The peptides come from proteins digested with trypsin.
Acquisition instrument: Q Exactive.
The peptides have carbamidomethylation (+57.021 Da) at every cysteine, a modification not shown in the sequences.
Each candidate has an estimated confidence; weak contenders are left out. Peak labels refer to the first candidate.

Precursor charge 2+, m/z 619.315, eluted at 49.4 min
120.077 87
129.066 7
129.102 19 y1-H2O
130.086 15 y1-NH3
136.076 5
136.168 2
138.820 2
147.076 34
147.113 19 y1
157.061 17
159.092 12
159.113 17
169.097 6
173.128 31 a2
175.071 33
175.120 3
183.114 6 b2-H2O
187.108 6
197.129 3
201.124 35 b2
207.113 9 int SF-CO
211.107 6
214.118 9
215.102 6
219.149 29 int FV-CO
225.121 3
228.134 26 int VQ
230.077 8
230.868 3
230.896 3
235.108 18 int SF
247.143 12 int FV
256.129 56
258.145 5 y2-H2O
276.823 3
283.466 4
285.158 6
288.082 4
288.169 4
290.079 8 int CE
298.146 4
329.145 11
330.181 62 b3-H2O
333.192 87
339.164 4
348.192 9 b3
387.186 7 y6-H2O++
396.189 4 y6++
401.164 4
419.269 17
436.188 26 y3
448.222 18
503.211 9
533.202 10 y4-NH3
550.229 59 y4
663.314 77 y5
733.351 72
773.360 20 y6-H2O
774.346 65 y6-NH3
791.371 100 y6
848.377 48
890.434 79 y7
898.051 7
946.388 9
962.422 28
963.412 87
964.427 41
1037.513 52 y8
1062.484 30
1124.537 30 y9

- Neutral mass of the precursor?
  By the relation M = (m/z − 1.00728) × 2, M is 1236.615 Da.

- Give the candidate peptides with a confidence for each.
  {"ISFVQLNCEK": "99%"}
Probably mixed in: SSVNDIGDDWK, 2+, precursor 618.28. Ions: b2 175.071, y2 333.192, y3 448.222, b5 503.211, y6 733.351, y7 848.377, y8 962.422